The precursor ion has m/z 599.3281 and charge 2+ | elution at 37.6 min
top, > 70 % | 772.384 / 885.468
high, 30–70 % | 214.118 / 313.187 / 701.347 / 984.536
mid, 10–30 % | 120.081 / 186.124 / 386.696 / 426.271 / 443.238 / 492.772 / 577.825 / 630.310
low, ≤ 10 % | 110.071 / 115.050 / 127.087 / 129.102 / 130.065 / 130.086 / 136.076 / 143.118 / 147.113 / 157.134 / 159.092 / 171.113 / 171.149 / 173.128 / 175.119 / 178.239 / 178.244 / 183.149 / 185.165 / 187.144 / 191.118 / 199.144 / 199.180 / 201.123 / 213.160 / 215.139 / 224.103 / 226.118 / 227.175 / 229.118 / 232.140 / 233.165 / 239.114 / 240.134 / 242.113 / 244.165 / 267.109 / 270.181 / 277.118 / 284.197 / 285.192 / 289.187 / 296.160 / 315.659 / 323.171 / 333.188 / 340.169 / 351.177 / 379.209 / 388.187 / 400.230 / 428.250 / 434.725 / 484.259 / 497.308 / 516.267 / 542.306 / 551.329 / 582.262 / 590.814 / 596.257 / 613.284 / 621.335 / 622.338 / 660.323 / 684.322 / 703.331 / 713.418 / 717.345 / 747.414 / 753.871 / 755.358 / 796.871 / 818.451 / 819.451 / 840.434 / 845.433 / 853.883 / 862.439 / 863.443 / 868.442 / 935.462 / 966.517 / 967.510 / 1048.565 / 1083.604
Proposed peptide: [Carbamyl]-AVVLAANHFGR (confidence 85%)
PTMs: carbamylation on the N-terminus; Molecular formula: C53H84N18O14; Neutral mass: 1196.642 Da; Residues the ladder does not order: none
Ions assigned: y8 = 885.468; y7 = 772.384; b3 = 313.187; b2 = 214.118; y6 = 701.347; y9 = 984.536; y8^2 = 443.238; y9^2 = 492.772; b4 = 426.271; y5 = 630.310; a2 = 186.124; y7^2 = 386.696; immonium F = 120.081; y10^2 = 542.306; b5 = 497.308; y1 = 175.119; y4 = 516.267; y3 = 379.209; immonium H = 110.071; y7-NH3 = 755.358; a3 = 285.192; precursor-NH3^2 = 590.814; b8 = 819.451; y2 = 232.140; y8-NH3 = 868.442; int(VL-CO) = 185.165; b1 = 115.050; int(VL) = 213.160; y6^2 = 351.177; int(VV) = 199.144; y10 = 1083.604; int(VLA) = 284.197; y9-NH3 = 967.510; int(VV-CO) = 171.149; y6-NH3 = 684.322; y5-NH3 = 613.284; y9-NH3^2 = 484.259; b9 = 966.517; y5^2 = 315.659; y8-NH3^2 = 434.725

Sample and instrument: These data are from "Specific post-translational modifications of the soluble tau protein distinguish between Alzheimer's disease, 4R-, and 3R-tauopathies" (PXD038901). The sample material stems from Homo sapiens. Conditions of this sample: material: post mortem brain cortex. Enzymatic digestion was performed using trypsin. Recorded with HCD fragmentation (instrument: Orbitrap Fusion Lumos).